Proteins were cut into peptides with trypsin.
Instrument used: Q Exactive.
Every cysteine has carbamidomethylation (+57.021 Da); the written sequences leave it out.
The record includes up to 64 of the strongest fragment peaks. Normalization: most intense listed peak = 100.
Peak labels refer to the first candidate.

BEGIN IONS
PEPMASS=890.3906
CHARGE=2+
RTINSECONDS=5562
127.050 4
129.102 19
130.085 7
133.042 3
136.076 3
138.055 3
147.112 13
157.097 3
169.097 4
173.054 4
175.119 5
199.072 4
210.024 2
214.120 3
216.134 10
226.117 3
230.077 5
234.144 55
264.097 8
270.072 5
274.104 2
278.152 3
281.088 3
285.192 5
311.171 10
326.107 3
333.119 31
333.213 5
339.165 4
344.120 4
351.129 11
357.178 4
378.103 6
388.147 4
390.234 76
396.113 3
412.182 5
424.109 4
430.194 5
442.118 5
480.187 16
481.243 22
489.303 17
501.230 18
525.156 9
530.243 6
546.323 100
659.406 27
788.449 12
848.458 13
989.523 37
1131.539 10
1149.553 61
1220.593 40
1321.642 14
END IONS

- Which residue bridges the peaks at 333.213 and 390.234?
  Gap of 57.021 observed, consistent with residue mass 57.021 for glycine (G).

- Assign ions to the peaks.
  y1+ +K 147.112
y2+ +S 234.144
y3+ +V 333.213
y4+ +G 390.234
y5+ +V 489.303
y6+ +G 546.323
y7+ +I 659.406
y8+ +E 788.449
y10+ +SN 989.523
y11+ +C 1149.553
y12+ +A 1220.593
y13+ +T 1321.642
b2+ +GD 173.054
b4+ +NG 344.120
y1-H2O+ 129.102
y1-NH3+ 130.085
y2-H2O+ 216.134
y11-H2O+ 1131.539
b3-NH3+ 270.072
b4-H2O+ 326.107
b5-NH3+ 442.118
internal GV 157.097
internal GVG 214.120
internal DN 230.077
internal GDT 274.104
internal TAC 333.119
internal NEI-H2O 339.165
internal NEI 357.178
internal NGDT 388.147
imm. C(cam) 133.042

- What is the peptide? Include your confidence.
  - GDNGDTACSNEIGVGVSK 99%

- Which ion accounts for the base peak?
  m/z 546.323: y6+, the last 6 residues (GVGVSK), charge 1+.